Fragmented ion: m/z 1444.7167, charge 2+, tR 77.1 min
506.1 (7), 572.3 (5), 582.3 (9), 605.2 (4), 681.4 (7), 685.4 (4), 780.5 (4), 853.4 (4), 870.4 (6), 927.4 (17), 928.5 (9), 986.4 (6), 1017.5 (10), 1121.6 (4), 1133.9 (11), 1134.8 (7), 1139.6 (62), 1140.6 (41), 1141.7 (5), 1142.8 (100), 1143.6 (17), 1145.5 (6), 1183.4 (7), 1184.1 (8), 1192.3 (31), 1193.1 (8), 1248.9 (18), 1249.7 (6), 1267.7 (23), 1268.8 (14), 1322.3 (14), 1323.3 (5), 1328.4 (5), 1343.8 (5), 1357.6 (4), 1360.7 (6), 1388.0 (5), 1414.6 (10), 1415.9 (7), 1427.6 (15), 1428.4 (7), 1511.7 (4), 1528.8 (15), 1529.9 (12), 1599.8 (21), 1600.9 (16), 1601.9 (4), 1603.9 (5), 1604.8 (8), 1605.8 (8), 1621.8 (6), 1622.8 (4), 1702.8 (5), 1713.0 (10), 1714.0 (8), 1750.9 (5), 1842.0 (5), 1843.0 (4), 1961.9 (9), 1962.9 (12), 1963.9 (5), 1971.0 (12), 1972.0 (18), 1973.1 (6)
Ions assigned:
m/z 582.3: y5
m/z 681.4: y6
m/z 780.5: y7
m/z 927.4: y8
m/z 1139.6: y10
m/z 1267.7: y11
m/z 1414.6: y12
m/z 1528.8: y13
m/z 1599.8: y14
m/z 1713.0: y15
m/z 1842.0: y16
m/z 1971.0: y17
m/z 1142.8: y20^2+
m/z 1192.3: y21^2+
m/z 1248.9: y22^2+
m/z 1322.3: y23^2+
m/z 506.1: b4
m/z 605.2: b5
m/z 1360.7: b12
m/z 1621.8: b14
m/z 1961.9: b17
m/z 1121.6: y10-H2O
m/z 1511.7: y13-NH3
m/z 685.4: b6-NH3
m/z 1603.9: b14-H2O
m/z 1604.8: b14-NH3
m/z 928.5: y8 isotope
m/z 1140.6: y10 isotope
m/z 1268.8: y11 isotope
m/z 1529.9: y13 isotope
m/z 1600.9: y14 isotope
m/z 1605.8: b14-NH3 isotope
m/z 1622.8: b14 isotope
m/z 1714.0: y15 isotope
m/z 1843.0: y16 isotope
m/z 1962.9: b17 isotope
Putative peptide: NMFIVPTDEELANFKPDFVVYNASK, 99%
Modifications: none
Precursor mass error: +3.0 ppm
Intensity explained: 73%
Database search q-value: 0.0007
From protein: Phosphoenolpyruvate carboxykinase (ATP) (pckA, A0A1M6AEM9)
Location: 143-167
Order not shown by the fragments: N1-M2, P6-D8, P16-D17, Y21-K25

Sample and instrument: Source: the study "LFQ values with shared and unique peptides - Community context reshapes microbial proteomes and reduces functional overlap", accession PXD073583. Cell pellets sonicated, proteins separated by SDS-PAGE with in-gel digestion, or S-Trap plus basic pH reversed-phase fractionation for pairwise pellets; supernatants enriched with StrataClean beads then gel. C18 nanoLC, CID data-dependent MS/MS on LTQ Orbitrap, Velos Pro or Elite. The sample: medium: YCFA medium. Protein digestion was performed with trypsin. Fragmentation method: CID. Fragment masses are of low resolution, good to about 0.5 m/z.